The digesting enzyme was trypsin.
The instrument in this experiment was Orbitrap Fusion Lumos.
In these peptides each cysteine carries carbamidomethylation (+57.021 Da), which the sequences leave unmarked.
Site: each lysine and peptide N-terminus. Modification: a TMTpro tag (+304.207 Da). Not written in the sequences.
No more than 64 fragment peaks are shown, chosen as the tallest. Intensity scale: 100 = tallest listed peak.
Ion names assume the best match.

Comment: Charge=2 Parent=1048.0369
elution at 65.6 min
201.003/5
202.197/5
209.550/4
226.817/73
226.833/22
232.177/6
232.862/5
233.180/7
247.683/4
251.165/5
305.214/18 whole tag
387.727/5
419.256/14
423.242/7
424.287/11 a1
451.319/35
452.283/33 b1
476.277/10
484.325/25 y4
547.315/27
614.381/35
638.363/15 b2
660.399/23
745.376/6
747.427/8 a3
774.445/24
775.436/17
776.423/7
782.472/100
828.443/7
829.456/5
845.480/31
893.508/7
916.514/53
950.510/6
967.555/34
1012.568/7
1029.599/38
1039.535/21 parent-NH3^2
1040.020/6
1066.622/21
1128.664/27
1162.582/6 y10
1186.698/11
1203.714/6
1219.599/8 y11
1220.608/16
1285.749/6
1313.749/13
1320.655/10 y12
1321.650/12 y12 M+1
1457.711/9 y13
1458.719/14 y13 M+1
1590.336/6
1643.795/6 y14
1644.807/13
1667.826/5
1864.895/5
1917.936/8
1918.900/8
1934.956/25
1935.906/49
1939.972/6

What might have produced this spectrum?
FWHTGNGYTNEPVLR
Confidence: 0.99
Close rivals: none
Likely also present: NGALNAAIVGQPAYK [z=2] - 451.32 = y1 | 476.28 = b2 | 547.32 = b3 | 614.38 = y2 | 660.40 = b4 | 774.45 = b5 | 782.47 = y4 | 845.48 = b6 | 916.51 = b7 | 967.56 = y6 | 1029.60 = b8 | 1066.62 = y7 | 1128.66 = b9 | 1313.75 = b11